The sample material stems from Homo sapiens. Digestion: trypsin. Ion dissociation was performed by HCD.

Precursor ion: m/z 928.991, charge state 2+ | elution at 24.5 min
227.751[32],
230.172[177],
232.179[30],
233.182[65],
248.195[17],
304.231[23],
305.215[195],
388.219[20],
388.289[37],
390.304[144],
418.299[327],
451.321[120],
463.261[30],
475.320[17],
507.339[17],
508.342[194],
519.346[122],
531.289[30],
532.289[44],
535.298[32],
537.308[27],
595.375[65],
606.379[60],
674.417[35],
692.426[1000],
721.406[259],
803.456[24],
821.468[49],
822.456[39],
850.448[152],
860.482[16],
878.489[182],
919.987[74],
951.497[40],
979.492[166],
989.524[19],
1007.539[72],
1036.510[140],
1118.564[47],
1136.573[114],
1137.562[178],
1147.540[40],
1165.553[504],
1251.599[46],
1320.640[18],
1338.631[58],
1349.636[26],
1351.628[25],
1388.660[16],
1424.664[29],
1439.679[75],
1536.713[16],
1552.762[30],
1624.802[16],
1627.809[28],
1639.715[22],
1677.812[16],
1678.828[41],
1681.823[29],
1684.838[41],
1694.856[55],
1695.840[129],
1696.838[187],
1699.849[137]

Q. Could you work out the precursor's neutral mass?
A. 1855.967 Da = 2 × (m/z − 1.00728).

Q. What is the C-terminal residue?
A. It is lysine (K).

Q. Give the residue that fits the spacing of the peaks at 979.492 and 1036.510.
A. Difference 57.018, in line with glycine (G) (residue mass 57.021).

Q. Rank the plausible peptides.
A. (tmtpro)-LTSDEEGEPSGK(tmtpro)
Certainty: secure, 99%

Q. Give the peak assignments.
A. 692.426 = y4; 1165.553 = b8; 418.299 = b1; 721.406 = b4; 305.215 = cleaved tag; 508.342 = y2; 878.489 = y6; 1137.562 = a8; 979.492 = b6; 850.448 = b5; 390.304 = a1; 1036.510 = b7; 519.346 = b2; 451.321 = y1; 1136.573 = y8; 1439.679 = y11; 919.987 = precursor-H2O++; 1007.539 = y7; 595.375 = y3; 606.379 = b3; 1338.631 = y10; 821.468 = y5; 1118.564 = y8-H2O; 1251.599 = y9; 951.497 = a6; 1147.540 = b8-H2O; 822.456 = a5; 674.417 = y4-H2O; 1349.636 = b10; 803.456 = y5-H2O; 989.524 = y7-H2O; 1388.660 = b11-H2O; 860.482 = y6-H2O

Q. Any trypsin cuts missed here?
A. None.